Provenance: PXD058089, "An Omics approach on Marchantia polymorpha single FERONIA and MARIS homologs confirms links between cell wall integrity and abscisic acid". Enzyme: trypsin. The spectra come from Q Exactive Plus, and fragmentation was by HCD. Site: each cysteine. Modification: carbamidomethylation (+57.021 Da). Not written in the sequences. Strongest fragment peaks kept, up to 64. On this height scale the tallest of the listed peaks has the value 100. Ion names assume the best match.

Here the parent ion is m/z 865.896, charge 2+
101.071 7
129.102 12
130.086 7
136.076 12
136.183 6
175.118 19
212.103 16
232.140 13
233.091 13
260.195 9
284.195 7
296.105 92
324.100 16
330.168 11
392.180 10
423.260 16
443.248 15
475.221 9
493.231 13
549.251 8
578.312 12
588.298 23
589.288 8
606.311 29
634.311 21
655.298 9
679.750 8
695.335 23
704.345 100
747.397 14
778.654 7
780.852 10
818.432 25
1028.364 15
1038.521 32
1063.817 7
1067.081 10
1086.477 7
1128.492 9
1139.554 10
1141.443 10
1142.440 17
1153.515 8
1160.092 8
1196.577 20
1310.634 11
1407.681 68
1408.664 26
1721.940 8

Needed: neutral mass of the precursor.
Result 1729.777 Da; calc: (m/z − 1.00728) × 2.

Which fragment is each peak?
* 175.118 = y1
* 232.140 = y2
* 634.311 = y6
* 747.397 = y7
* 818.432 = y8
* 1038.521 = y10
* 1139.554 = y11
* 1196.577 = y12
* 1310.634 = y13
* 1407.681 = y14
* 704.345 = y14++
* 324.100 = b2
* 695.335 = y14-H2O++
* 296.105 = a2
* 212.103 = int(PN)
* 136.076 = imm Y

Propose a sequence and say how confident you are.
CYPNGTGYALSSVEGR
Estimated confidence: 0.99

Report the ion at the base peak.
The peak at m/z 704.345 is assigned to y14++, which represents the last 14 residues (PNGTGYALSSVEGR), charge 2+.

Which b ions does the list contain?
b2.

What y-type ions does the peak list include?
y1, y2, y6, y7, y8, y10, y11, y12, y13 and y14.